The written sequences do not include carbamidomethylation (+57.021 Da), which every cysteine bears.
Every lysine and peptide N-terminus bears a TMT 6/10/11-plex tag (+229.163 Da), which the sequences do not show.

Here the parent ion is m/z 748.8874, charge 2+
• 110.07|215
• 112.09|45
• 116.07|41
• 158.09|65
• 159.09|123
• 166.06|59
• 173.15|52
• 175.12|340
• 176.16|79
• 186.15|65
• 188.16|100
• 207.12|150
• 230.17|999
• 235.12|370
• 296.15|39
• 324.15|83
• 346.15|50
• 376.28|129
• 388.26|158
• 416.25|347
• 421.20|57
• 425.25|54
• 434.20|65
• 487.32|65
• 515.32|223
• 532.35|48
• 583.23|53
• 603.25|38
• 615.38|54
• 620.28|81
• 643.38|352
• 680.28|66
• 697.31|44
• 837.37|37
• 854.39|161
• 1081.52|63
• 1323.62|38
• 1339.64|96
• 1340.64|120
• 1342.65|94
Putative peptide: WVQPHWSGDR (99%)
Chemical formula: C66[13C]4H98N19[15N]O17 | Theoretical neutral mass: 1495.7523 Da | Mass error: +5.3 ppm | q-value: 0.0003 | Protein's organism: Mus musculus | Observed mass: 1495.760 Da
Explained peaks: 110.07 = imm. H, 112.09 = imm. R-17, 158.09 = y1-17, 159.09 = imm. W, 175.12 = y1, 207.12 = internal-PH-28, 230.17 = cleaved tag, 235.12 = internal-PH, 296.15 = internal-HW-28, 324.15 = internal-HW, 388.26 = a1, 416.25 = b1, 421.20 = internal-PHW, 434.20 = y4, 487.32 = a2, 515.32 = b2, 603.25 = y5-17, 615.38 = a3, 620.28 = y5, 643.38 = b3, 680.28 = internal-PHWSGD, 837.37 = y7-17, 854.39 = y7, 1081.52 = y9

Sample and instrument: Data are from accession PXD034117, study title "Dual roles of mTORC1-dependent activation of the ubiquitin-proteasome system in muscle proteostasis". This one is from Mus musculus. Gastrocnemius or tibialis anterior lysed in SDC, trypsin digested, TMT 10-plex labeled, high-pH fractionated into 12 fractions; nanoLC (EASY-nLC 1000, C18, 90 min gradient) on Q Exactive HF, HCD. Sample conditions: material: skeletal muscle. Proteins were digested with trypsin. MS used: Q Exactive HF.